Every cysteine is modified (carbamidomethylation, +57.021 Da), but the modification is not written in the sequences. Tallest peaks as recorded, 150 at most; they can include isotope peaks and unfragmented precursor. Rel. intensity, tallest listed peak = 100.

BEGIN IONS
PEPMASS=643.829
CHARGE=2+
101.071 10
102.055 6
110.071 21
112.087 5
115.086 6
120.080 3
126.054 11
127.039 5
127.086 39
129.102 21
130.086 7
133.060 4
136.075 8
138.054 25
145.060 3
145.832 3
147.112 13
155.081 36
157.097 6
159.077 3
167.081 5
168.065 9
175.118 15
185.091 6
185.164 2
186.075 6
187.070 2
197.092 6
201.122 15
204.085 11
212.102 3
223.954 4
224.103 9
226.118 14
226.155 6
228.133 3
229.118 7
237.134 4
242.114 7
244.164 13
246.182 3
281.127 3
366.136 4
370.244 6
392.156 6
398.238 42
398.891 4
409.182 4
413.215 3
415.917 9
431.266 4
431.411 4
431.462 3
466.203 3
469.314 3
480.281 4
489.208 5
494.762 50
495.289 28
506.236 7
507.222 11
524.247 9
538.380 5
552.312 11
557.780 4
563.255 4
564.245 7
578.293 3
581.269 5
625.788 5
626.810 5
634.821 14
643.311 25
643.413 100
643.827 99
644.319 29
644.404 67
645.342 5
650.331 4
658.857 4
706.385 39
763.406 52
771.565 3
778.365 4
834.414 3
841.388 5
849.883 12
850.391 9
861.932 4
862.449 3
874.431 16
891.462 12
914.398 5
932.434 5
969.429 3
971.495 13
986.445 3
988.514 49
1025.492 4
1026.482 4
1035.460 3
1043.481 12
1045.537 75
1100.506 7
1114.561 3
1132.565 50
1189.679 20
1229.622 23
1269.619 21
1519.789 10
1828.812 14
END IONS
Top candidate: GPSGPQGPGGPPGPK, very high, 99%
Mods: none
Calculated mass: 1285.6415 Da
Matched intensity: 56%
Bond coverage: 12 of 14
From protein: Collagen alpha-1(I) chain (COL1A1, P02452)
Location: 416-430
Species: Homo sapiens
Neutral mass: 1285.643 Da
Peak annotations:
101.071 imm. Q
127.086 a2
129.102 y1-H2O
130.086 y1-NH3
145.060 internal SG
147.112 y1
155.081 b2
157.097 internal PS-CO
167.081 internal PS-H2O
185.091 internal PS
212.102 internal GPG
224.103 b3-H2O
226.118 internal PQ
226.155 y2-H2O
242.114 b3
244.164 y2
398.238 y4
494.762 y11(2+)
495.289 y5
506.236 b6-H2O
507.222 b6-NH3
524.247 b6
552.312 y6
557.780 y13-H2O(2+)
563.255 b7-H2O
581.269 b7
634.821 prec-H2O(2+)
643.827 prec(2+)
706.385 y8
763.406 y9
874.431 y10-NH3
891.462 y10
969.429 b12-NH3
971.495 y11-NH3
988.514 y11
1043.481 b13
1045.537 y12
1114.561 y13-H2O
1132.565 y13
1229.622 y14

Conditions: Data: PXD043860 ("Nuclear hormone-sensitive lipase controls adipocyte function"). The sample was prepared from Homo sapiens. The study asks how nuclear hormone-sensitive lipase (HSL) controls adipocyte function, including which nuclear proteins HSL interacts with. Proteomics was used to identify HSL protein-protein interaction partners in adipocytes. Digestion enzyme: trypsin. The mass spectrometer was Q Exactive. Where isotope peaks gave a fragment's charge, it was converted to its singly charged m/z.